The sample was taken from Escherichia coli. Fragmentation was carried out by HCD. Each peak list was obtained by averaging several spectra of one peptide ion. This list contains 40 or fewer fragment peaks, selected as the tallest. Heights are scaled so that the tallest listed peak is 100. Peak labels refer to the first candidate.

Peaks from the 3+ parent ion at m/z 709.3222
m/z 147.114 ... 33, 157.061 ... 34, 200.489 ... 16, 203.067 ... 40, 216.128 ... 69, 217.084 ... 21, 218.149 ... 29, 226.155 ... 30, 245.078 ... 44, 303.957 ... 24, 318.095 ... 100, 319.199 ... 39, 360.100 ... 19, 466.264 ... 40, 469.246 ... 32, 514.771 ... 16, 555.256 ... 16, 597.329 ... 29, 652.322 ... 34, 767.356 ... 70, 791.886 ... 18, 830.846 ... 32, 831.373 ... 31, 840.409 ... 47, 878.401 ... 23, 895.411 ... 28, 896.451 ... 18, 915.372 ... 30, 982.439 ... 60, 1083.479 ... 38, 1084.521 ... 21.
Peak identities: y1 (147.114) | y2 (218.149) | y3 (319.199) | y4 (466.264) | y6 (652.322) | y7 (767.356) | y8 (895.411) | y9 (982.439) | y10 (1083.479) | y14^2 (791.886) | y15^2 (840.409) | b2 (203.067) | b3 (318.095) | b8 (915.372) | b15^2 (830.846) | y8-NH3 (878.401) | int. DE-CO (217.084) | int. PK (226.155) | int. DE (245.078) | int. DDE (360.100) | int. PKQD (469.246) | int. PKQDK (597.329)
Top candidate: SDDEPKQDKTSQDADFTAK (very high)
Calculated mass: 2124.9447 Da; Cleavages seen: 14 of 18; Protein match: Sec-independent protein translocase protein TatA (tatA, P69428); Residues whose order the peaks leave open: S1-D2, K6-D8, A14-D15